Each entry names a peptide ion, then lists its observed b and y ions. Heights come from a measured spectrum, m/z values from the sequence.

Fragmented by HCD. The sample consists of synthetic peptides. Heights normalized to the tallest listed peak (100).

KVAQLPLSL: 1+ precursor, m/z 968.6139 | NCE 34
  219.134=7 <y2+>
  228.171=6 <b2+>
  299.208=8 <b3+>
  332.218=4 <y3+>
  427.266=15 <b4+>
  429.271=64 <y4+>
  540.350=100 <b5+>
  542.355=23 <y5+>
  637.403=8 <b6+>
  670.413=2 <y6+>
  741.451=1 <y7+>
  750.487=14 <b7+>
  837.519=11 <b8+>

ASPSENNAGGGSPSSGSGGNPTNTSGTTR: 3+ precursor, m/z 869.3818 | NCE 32
  159.076=2 <b2+>
  175.119=6 <y1+>
  276.167=3 <y2+>
  377.214=2 <y3+>
  434.236=9 <y4+>
  467.733=30 <y9++>
  472.204=2 <b5+>
  521.268=16 <y5+>
  524.755=3 <y10++>
  586.247=2 <b6+>
  622.315=19 <y6+>
  700.290=2 <b7+>
  736.358=22 <y7+>
  771.327=8 <b8+>
  789.361=18 <y17++>
  828.348=2 <b9+>
  837.406=13 <y8+>
  918.409=5 <y21++>
  934.459=100 <y9+>
  942.391=2 <b11+>
  1029.423=5 <b12+>
  1048.502=10 <y10+>
  1105.523=7 <y11+>
  1162.545=10 <y12+>
  1213.508=2 <b14+>
  1249.577=7 <y13+>
  1306.598=6 <y14+>
  1393.630=3 <y15+>
  1480.662=3 <y16+>
  1577.715=1 <y17+>

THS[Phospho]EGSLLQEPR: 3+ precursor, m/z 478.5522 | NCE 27
  175.119=5 <y1+>
  239.114=4 <b2+>
  265.140=4 <y4++>
  272.172=36 <y2+>
  321.682=9 <y5++>
  340.108=2 <b6++>
  378.224=1 <y6++>
  401.214=24 <y3+>
  529.273=100 <y4+>
  535.155=1 <b4+>
  592.176=4 <b5+>
  642.357=34 <y5+>
  679.208=16 <b6+>
  755.441=3 <y6+>
  792.292=31 <b7+>
  905.376=4 <b8+>

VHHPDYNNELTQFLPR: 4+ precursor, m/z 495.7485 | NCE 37
  136.589=2 <y2++>
  175.119=30 <y1+>
  237.135=42 <b2+>
  272.172=66 <y2+>
  293.640=12 <b5++>
  330.695=1 <y5++>
  374.194=66 <b3+>
  385.256=36 <y3+>
  432.193=40 <b7++>
  440.870=2 <b11+++>
  471.246=3 <b4+>
  489.215=63 <b8++>
  532.324=100 <y4+>
  553.736=25 <b9++>
  586.273=15 <b5+>
  610.278=2 <b10++>
  660.383=54 <y5+>
  749.337=12 <b6+>
  761.430=50 <y6+>
  863.379=25 <b7+>
  874.515=4 <y7+>
  977.422=13 <b8+>
  1106.465=9 <b9+>

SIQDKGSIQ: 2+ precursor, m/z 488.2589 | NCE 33
  147.076=100 <y1+>
  201.123=59 <b2+>
  260.160=15 <y2+>
  329.182=14 <b3+>
  444.209=9 <b4+>
  532.309=26 <y5+>
  629.325=36 <b6+>
  647.336=42 <y6+>
  716.357=28 <b7+>
  775.394=75 <y7+>
  829.441=15 <b8+>

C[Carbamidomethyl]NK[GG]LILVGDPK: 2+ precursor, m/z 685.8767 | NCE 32
  147.113=11 <y1+>
  244.166=100 <y2+>
  275.081=5 <b2+>
  359.193=2 <y3+>
  416.214=17 <y4+>
  515.282=15 <y5+>
  517.219=15 <b3+>
  628.366=28 <y6+>
  630.303=13 <b4+>
  741.451=24 <y7+>
  743.387=9 <b5+>
  854.535=23 <y8+>
  856.471=7 <b6+>
  955.539=10 <b7+>
  1096.672=8 <y9+>
  1127.588=5 <b9+>

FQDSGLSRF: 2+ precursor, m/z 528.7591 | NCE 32
  166.086=2 <y1+>
  276.134=20 <b2+>
  322.187=2 <y2+>
  391.161=5 <b3+>
  409.219=9 <y3+>
  446.220=12 <b8++>
  455.225=2 <y8++>
  522.303=5 <y4+>
  579.325=15 <y5+>
  666.357=33 <y6+>
  781.384=100 <y7+>
  891.432=1 <b8+>
  909.442=10 <y8+>

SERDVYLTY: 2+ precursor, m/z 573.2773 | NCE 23
  182.081=45 <y1+>
  283.129=70 <y2+>
  375.674=2 <b6++>
  396.213=4 <y3+>
  432.217=8 <b7++>
  482.740=27 <b8++>
  559.276=3 <y4+>
  587.278=9 <b5+>
  750.342=30 <b6+>
  863.426=100 <b7+>
  964.473=56 <b8+>

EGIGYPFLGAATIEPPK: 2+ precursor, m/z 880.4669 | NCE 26
  187.071=5 <b2+>
  244.166=2 <y2+>
  300.155=3 <b3+>
  341.218=24 <y3+>
  357.177=8 <b4+>
  470.261=4 <y4+>
  520.240=17 <b5+>
  583.345=2 <y5+>
  617.293=1 <b6+>
  620.850=23 <y12++>
  684.393=3 <y6+>
  702.382=6 <y13++>
  755.430=5 <y7+>
  764.361=2 <b7+>
  787.435=1 <y15++>
  826.467=4 <y8+>
  877.445=3 <b8+>
  883.488=26 <y9+>
  996.572=9 <y10+>
  1143.641=5 <y11+>
  1240.694=100 <y12+>
  1403.757=2 <y13+>
  1460.778=5 <y14+>

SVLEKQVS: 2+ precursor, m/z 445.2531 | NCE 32
  106.050=35 <y1+>
  187.108=100 <b2+>
  205.118=6 <y2+>
  300.192=10 <b3+>
  333.177=15 <y3+>
  352.203=7 <y6++>
  429.234=11 <b4+>
  461.272=53 <y4+>
  557.329=7 <b5+>
  590.314=31 <y5+>
  685.388=47 <b6+>
  703.398=50 <y6+>
  784.456=6 <b7+>

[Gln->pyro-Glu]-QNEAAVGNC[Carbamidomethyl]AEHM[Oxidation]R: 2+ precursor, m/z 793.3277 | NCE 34
  175.119=5 <y1+>
  226.082=12 <b2+>
  322.154=4 <y2+>
  355.125=58 <b3+>
  426.162=100 <b4+>
  459.213=8 <y3+>
  467.187=2 <y7++>
  495.698=8 <y8++>
  497.199=32 <b5+>
  545.232=6 <y9++>
  580.750=3 <y10++>
  588.256=4 <y4+>
  596.267=4 <b6+>
  616.269=2 <y11++>
  659.293=4 <y5+>
  819.324=4 <y6+>
  933.367=3 <y7+>
  990.388=23 <y8+>
  1089.456=8 <y9+>
  1160.494=4 <y10+>

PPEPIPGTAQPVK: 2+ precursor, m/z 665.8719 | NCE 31
  147.113=52 <y1+>
  195.113=11 <b2+>
  246.181=11 <y2+>
  324.155=67 <b3+>
  343.234=83 <y3+>
  399.229=20 <y8++>
  421.208=5 <b4+>
  504.298=17 <y10++>
  534.292=58 <b5+>
  542.330=4 <y5+>
  617.346=39 <y12++>
  643.377=6 <y6+>
  700.399=6 <y7+>
  789.414=11 <b8+>
  797.452=100 <y8+>
  860.451=27 <b9+>
  988.510=82 <b10+>
  1007.588=74 <y10+>
  1136.631=10 <y11+>
  1184.631=17 <b12+>
  1233.684=14 <y12+>